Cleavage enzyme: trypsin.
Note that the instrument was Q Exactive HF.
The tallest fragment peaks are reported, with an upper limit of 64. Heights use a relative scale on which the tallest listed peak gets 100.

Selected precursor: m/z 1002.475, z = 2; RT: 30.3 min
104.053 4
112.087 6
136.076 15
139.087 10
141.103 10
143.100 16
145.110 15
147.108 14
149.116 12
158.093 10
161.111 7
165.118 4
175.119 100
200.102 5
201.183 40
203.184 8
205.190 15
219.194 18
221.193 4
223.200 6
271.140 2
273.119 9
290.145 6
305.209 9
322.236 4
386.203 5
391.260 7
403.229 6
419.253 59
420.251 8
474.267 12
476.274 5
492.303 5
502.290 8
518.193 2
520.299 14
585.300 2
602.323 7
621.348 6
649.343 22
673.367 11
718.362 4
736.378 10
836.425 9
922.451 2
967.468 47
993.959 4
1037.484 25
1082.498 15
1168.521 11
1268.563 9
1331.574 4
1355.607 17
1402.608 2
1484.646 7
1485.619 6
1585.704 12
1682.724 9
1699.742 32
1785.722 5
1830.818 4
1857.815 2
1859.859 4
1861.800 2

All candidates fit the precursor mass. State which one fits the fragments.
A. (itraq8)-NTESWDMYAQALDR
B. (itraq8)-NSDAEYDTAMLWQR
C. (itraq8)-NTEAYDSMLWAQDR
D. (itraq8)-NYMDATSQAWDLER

Candidate A, (itraq8)-NTESWDMYAQALDR. Match counts for b and y ions: 22 for A, 4 for B, 8 for C and 4 for D.

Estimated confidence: firm
Peak annotations: 104.053 -> imm(M), 112.087 -> imm(R-NH3), 136.076 -> imm(Y), 158.093 -> y1-NH3, 175.119 -> y1, 200.102 -> internal AQ, 271.140 -> internal AQA, 273.119 -> y2-NH3, 290.145 -> y2, 305.209 -> tag ion, 386.203 -> y3-NH3, 391.260 -> a1, 403.229 -> y3, 419.253 -> b1, 474.267 -> y4, 492.303 -> a2, 502.290 -> b2-H2O, 520.299 -> b2, 585.300 -> y5-NH3, 602.323 -> y5, 621.348 -> a3, 649.343 -> b3, 673.367 -> y6, 718.362 -> b4-H2O, 736.378 -> b4, 836.425 -> y7, 922.451 -> b5, 967.468 -> y8, 993.959 -> p-NH3++, 1037.484 -> b6, 1082.498 -> y9, 1168.521 -> b7, 1268.563 -> y10, 1331.574 -> b8, 1355.607 -> y11, 1402.608 -> b9, 1484.646 -> y12, 1585.704 -> y13